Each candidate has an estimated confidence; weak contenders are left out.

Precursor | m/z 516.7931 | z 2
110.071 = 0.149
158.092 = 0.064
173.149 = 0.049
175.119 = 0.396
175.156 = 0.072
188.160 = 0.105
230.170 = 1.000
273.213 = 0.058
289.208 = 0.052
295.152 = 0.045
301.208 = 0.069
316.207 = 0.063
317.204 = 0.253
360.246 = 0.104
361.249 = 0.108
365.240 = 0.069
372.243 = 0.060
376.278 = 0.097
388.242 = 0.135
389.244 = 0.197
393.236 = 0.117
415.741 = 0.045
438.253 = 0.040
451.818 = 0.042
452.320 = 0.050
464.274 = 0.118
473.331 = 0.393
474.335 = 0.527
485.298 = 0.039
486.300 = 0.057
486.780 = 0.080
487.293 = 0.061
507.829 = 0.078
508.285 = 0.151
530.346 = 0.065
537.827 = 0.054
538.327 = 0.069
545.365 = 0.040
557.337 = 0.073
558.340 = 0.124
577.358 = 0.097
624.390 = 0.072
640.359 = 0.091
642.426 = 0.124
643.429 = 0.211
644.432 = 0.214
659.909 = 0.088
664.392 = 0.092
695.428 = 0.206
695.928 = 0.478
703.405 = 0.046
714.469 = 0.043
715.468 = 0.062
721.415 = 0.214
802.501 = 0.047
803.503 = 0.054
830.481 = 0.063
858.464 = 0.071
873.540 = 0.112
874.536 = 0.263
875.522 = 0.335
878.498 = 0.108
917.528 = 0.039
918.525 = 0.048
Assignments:
y1 175.119
y6 640.359
b1 393.236
b2 464.274
b3 577.358
b4 664.392
b5 721.415
b6 858.464
y1-NH3 158.092
y2-NH3 295.152
b5-H2O 703.405
a1 365.240
a6 830.481
prec-NH3^2+ 508.285
immonium H 110.071
tag ion 230.170
Sequence: [+229.1629]-YALSGHR (firm)
PTMs: a TMT 6/10/11-plex tag on the N-terminus; Chemical formula: C43[13C]4H74N13[15N]O12; Monoisotopic mass: 1031.5715 Da; Precursor mass error: +0.1 ppm; Intensity explained: 33%; Bonds covered: 6 of 6; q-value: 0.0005; Measured neutral mass: 1031.572 Da

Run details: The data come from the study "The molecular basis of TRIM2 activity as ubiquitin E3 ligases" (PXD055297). The study's record names Homo sapiens and Mus musculus. The study identifies ubiquitination substrates of the E3 ligase TRIM2 with ubiquitin-specific proximity labelling and TMT proteomics in transfected HEK293-T cells, maps TMEM106B ubiquitination sites and interactors, and profiles the full proteome of wild type versus TRIM2/TRIM3 double knockout mouse stem cell-derived neurons. Sample details: method: TMT isobaric labelling, high pH reversed-phase fractionation, nanoLC-MS/MS DDA; fraction: fraction 11. Digestion of the proteins employed trypsin. Spectra were acquired by HCD fragmentation.